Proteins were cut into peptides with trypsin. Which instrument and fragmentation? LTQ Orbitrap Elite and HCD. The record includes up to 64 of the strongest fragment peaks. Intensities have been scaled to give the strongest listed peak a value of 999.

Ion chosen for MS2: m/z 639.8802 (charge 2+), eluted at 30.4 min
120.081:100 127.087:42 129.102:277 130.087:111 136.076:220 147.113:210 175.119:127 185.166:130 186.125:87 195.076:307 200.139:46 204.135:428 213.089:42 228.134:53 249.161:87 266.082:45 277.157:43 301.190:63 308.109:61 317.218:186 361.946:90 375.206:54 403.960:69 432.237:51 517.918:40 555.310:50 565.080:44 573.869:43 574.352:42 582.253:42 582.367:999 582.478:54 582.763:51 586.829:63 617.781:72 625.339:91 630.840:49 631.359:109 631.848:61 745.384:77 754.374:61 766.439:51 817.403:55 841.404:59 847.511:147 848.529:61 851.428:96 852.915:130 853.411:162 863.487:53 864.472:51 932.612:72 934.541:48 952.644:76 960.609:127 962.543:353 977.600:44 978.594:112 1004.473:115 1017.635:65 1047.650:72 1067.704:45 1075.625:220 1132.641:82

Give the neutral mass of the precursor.
(m/z − 1.00728) × 2 = 1277.746 Da.

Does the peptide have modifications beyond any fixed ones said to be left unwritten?
No reportable modification.

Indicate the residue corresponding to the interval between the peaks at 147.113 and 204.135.
The distance between the peaks is 57.022, which fits the residue mass of glycine (G), 57.021.

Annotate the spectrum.
y1-H2O+: 129.10
y1-NH3+: 130.09
y1+: 147.11
y2-H2O+: 186.13
b2-H2O+: 195.08
y2+: 204.14
b2+: 213.09
y3+: 317.22
b8++: 432.24
y11++: 582.37
prec-NH3++: 631.36
y9+: 952.64
b9+: 962.54
b10+: 1075.63
b11+: 1132.64

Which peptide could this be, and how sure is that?
* DPNGIRPLVIGK: almost certain, 99%

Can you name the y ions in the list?
y1, y2, y3, y9 and y11.

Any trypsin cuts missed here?
Zero.